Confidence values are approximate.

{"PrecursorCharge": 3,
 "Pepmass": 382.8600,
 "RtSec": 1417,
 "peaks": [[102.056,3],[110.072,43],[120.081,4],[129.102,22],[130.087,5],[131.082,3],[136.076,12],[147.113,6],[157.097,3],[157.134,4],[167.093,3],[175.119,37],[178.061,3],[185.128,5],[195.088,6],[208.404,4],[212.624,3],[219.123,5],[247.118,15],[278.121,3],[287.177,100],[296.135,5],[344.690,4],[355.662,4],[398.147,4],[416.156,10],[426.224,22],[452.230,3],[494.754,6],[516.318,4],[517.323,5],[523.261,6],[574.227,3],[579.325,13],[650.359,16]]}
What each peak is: y1 = 175.119, y4(2+) = 287.177, y5(2+) = 344.690, y6(2+) = 426.224, y7(2+) = 494.754, y8(2+) = 523.261, b3 = 296.135, b5 = 574.227, b3-H2O = 278.121, a2 = 131.082, int(GH-CO) = 167.093, int(GH) = 195.088, int(HYD) = 416.156, immonium E = 102.056, immonium H = 110.072, immonium Y = 136.076
Ranked matches:
1) TGHYDLRER (0.99)
Molecular formula: C48H75N17O16 | Error: +0.3 ppm | Bonds covered: 6 of 8 | From protein: Threonine synthase-like 1 (THNSL1, Q8IYQ7) | Location: 546-554 | Precursor neutral mass: 1145.558 Da

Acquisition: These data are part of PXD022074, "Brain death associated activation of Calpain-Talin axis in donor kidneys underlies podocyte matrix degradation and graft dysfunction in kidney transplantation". The analysed material came from Homo sapiens. Digestion of the proteins employed trypsin. Tandem mass spectra were obtained on Q Exactive HF.